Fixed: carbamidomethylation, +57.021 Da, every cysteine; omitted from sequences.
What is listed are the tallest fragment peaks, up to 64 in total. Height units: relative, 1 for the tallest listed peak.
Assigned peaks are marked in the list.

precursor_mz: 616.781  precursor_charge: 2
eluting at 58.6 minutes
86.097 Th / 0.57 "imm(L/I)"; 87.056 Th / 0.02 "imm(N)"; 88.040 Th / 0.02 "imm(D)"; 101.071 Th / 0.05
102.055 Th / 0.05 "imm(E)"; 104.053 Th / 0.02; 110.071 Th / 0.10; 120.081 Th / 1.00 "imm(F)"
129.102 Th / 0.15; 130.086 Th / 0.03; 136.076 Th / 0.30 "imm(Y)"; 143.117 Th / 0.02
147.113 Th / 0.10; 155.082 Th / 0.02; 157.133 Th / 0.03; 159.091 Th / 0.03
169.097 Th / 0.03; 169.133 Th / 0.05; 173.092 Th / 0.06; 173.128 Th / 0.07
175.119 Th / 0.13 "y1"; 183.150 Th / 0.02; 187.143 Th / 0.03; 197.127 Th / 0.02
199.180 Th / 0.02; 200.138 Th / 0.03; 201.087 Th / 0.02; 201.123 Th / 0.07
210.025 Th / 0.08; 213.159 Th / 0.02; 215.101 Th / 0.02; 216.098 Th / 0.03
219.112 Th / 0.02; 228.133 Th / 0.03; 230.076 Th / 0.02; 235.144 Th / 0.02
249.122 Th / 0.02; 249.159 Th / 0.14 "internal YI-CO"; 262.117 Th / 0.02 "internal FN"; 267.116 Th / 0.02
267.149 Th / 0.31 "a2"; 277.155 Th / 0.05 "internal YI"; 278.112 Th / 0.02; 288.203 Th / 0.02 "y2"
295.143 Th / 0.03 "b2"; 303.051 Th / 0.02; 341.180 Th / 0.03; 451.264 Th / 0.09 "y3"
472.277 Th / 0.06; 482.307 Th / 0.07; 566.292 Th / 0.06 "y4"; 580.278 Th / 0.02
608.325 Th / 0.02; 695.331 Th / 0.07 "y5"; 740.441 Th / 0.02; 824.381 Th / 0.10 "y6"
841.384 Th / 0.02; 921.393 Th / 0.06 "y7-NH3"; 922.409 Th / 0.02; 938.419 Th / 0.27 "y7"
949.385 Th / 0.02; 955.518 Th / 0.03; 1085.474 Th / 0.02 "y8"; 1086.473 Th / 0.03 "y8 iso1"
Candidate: FFNEEDYIR - 0.98
Mods: none
Monoisotopic mass: 1231.5510 Da
Bonds covered: 8 of 8
Neutral mass: 1231.547 Da
Order not shown by the fragments: none

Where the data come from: The study compares short-read, long-read and hybrid metagenomic assemblies for gene and protein prediction. For one human fecal sample from a healthy volunteer, metatranscriptomic and metaproteomic data were used to check the metagenome-based protein predictions. The single metaproteomic run is searched against the predicted protein databases. Digestion enzyme: trypsin. Instrument = Q Exactive HF.